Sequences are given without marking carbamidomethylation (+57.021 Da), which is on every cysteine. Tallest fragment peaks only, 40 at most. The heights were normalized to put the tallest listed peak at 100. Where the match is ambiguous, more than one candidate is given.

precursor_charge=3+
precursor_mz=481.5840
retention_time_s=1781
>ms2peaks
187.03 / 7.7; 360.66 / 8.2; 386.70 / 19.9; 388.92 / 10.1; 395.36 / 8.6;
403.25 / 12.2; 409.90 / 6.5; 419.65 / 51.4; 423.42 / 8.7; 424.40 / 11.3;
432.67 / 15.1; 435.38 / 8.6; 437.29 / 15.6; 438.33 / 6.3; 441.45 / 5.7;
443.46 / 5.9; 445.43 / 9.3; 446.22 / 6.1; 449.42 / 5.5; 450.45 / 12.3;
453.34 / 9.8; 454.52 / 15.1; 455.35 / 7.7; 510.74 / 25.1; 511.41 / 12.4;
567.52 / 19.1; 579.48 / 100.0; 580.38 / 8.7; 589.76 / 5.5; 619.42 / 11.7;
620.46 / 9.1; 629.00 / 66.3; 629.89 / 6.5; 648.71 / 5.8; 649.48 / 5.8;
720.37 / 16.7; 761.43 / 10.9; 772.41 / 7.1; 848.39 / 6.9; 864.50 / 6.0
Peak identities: 579.48: b5+ or y9++, 629.00: y10++, 419.65: y10+++, 510.74: b9++ or y8++, 386.70: y9+++, 567.52: b10++, 432.67: y7++, 403.25: b7++, 424.40: y3+, 423.42: b4+, 187.03: b2+, 864.50: y7+
First choice: GEVHRPETINYK
Posterior probability: 99%
Elemental formula: C63H99N19O20 | Precursor error: -0.8 ppm | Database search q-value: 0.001 | Protein match: DNA-directed RNA polymerase subunit beta' (rpoC, Q5ZZS2) | Measured neutral mass: 1441.730 Da

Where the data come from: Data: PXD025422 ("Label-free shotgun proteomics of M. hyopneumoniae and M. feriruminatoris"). Species in the dataset: Mesomycoplasma hyopneumoniae 232 and Mycoplasma feriruminatoris. Sample conditions: strain: 232; material: cells; medium: Hayflick medium without glucose with 0.5% sodium pyruvate; time: 48 h growth. Digested with trypsin. Note that the data were acquired on LTQ Orbitrap Velos with CID fragmentation. Fragments were measured at unit resolution, so match them within 0.5 m/z.